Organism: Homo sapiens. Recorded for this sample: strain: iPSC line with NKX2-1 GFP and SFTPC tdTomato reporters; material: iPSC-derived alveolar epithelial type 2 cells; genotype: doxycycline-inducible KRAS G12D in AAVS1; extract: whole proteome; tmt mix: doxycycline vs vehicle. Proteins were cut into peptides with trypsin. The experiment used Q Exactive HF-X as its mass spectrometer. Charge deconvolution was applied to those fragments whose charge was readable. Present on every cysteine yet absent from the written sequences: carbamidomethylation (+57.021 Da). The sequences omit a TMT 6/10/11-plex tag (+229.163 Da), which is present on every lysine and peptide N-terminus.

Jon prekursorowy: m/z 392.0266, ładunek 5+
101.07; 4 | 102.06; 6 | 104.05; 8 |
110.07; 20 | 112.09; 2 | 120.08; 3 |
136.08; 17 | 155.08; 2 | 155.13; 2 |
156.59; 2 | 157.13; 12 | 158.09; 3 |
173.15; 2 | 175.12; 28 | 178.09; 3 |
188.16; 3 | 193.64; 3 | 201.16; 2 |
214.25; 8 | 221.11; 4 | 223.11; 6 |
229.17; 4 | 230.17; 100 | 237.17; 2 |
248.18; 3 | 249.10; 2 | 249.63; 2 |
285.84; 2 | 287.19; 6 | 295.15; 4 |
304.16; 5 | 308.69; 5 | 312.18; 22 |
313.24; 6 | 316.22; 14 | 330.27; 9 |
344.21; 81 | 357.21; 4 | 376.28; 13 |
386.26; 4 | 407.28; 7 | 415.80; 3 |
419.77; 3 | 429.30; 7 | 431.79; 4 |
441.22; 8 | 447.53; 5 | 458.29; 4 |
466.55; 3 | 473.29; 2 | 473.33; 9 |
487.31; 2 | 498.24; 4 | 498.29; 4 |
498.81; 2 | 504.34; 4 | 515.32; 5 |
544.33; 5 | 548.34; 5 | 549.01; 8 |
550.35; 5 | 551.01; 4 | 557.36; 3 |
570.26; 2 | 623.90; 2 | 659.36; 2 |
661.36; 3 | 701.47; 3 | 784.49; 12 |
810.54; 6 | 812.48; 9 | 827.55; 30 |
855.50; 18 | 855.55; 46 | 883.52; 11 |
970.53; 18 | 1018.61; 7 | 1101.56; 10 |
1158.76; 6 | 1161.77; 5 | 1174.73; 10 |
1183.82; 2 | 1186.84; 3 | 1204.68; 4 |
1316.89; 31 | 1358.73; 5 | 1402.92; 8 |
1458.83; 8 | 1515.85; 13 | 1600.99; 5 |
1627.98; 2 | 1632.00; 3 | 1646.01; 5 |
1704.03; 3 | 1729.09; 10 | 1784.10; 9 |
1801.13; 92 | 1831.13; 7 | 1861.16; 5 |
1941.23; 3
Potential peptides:
1) GGPGKMDKGEHR: 99%
Mods: only the fixed ones; Molecular formula: C75[13C]12H145N22[15N]3O23S; Error: -0.7 ppm; Share of listed intensity explained: 50%; Bond coverage: 11 of 11; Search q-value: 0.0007; Protein match: RNA-binding protein EWS (EWSR1, Q01844); Protein positions: 637-648; Taxon: Homo sapiens; Stretches of unproven order: none
Annotation: {"immonium E": 102.06, "immonium M": 104.05, "immonium H": 110.07, "immonium R-17": 112.09, "y2^2+": 156.59, "y1-17": 158.09, "y1": 175.12, "y3^2+": 221.11, "whole tag": 230.17, "y4^2+": 249.63, "y5^3+": 285.84, "b1": 287.19, "y2-17": 295.15, "y2": 312.18, "a2": 316.22, "b2": 344.21, "y3": 441.22, "y4": 498.24, "b4": 498.29, "int KGE": 544.33, "int DKGE": 659.36, "int GKMD": 661.36, "a5": 827.55, "y5": 855.50, "b5": 855.55, "y6": 970.53, "y7": 1101.56, "y8": 1458.83, "y9": 1515.85}